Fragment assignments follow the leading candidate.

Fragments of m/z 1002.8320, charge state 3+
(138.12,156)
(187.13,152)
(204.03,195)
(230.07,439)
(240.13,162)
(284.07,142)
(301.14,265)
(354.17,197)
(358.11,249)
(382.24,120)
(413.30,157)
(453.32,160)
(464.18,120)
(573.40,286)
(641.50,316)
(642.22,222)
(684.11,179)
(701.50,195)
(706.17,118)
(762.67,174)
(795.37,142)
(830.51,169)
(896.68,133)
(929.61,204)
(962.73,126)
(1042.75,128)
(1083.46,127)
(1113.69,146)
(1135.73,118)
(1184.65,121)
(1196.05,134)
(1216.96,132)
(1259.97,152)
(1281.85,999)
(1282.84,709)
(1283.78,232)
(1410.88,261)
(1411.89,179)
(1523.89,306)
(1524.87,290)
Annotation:
m/z 573.40: y5
m/z 701.50: y6 +K
m/z 830.51: y7 +E
m/z 929.61: y8 +V
m/z 1042.75: y9 +I
m/z 1113.69: y10 +A
m/z 1184.65: y11 +A
m/z 1281.85: y12 +P
m/z 641.50: y12²⁺
m/z 1410.88: y13 +E
m/z 706.17: y13²⁺
m/z 1523.89: y14 +L
m/z 762.67: y14²⁺
m/z 962.73: y18²⁺
m/z 642.22: y18³⁺
m/z 1196.05: y22²⁺
m/z 1259.97: y23²⁺ +Q
m/z 230.07: b2 +ND
m/z 301.14: b3 +A
m/z 358.11: b4 +G
m/z 1083.46: b10
m/z 284.07: b3-NH3
m/z 1282.84: y12+i
m/z 1411.89: y13+i
m/z 1524.87: y14+i
Sequences that fit: {"NDAGMQECYATLSVLEPAAIVEKPESIK": "99%"}
Chemical formula: C130H212N32O45S2; Calculated monoisotopic mass: 3005.4726 Da; Mass error: +0.5 ppm; Matched intensity: 73%; Species: Mus musculus; Observed mass: 3005.474 Da; Residues the ladder does not order: N1-D2, E7-A10, T11-V14, P24-K28

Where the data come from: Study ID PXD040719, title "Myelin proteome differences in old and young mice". The origin of the sample is Mus musculus. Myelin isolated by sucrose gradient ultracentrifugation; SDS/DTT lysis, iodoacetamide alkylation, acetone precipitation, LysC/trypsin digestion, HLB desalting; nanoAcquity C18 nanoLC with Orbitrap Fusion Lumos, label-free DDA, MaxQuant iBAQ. Sample conditions: strain: C57BL/6J; material: sciatic nerve myelin fraction (pooled nerves); extract: myelin isolated by sucrose gradient ultracentrifugation. The peptides result from digestion with trypsin. Tandem mass spectra were obtained on Orbitrap Fusion Lumos by means of HCD fragmentation. Fragment m/z values are accurate only to about 0.5.